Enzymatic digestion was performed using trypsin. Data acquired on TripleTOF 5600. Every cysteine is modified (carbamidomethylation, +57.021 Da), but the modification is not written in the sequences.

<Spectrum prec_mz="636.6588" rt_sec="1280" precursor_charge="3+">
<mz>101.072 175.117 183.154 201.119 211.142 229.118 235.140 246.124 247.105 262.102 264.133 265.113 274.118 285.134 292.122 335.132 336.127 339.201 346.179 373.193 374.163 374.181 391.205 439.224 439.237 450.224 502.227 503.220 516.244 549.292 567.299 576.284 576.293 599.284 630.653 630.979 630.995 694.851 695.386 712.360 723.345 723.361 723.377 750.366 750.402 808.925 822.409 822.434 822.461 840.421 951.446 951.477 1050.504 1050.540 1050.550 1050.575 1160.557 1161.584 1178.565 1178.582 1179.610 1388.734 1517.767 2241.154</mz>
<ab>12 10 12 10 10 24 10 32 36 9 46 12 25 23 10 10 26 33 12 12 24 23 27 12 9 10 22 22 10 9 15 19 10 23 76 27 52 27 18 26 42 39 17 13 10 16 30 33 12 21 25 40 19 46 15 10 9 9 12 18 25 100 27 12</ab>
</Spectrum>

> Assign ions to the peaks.
y1 +R (175.117), y3 +YT (439.224), y4 +H (576.293), y5 +F (723.361), y6 +V (822.434), y7 +E (951.477), y8 +V (1050.540), y9 +Q (1178.582), y11 +PI (1388.734), y12 +E (1517.767), y13++ +V (808.925), b3 +QYV (391.205), y9-NH3 (1161.584), b2-H2O (274.118), b3-H2O (373.193), b4-H2O (502.227), b4-NH3 (503.220), b5-H2O (599.284), b6-H2O (712.360), b7-H2O (840.421), a1 (101.072), a2 (264.133), precursor-H2O+++ (630.653), precursor-NH3+++ (630.979), internal VE (229.118), internal FH (285.134), internal PIQ (339.201)

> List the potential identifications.
1. QYVEPIQVEVFHYTR (prob. 99%)

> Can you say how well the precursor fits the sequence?
The error is -1.7 ppm, given a calculated m/z of 636.6599.

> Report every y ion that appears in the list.
y1, y3, y4, y5, y6, y7, y8, y9, y11, y12 and y13.

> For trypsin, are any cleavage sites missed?
Missed cleavages: none.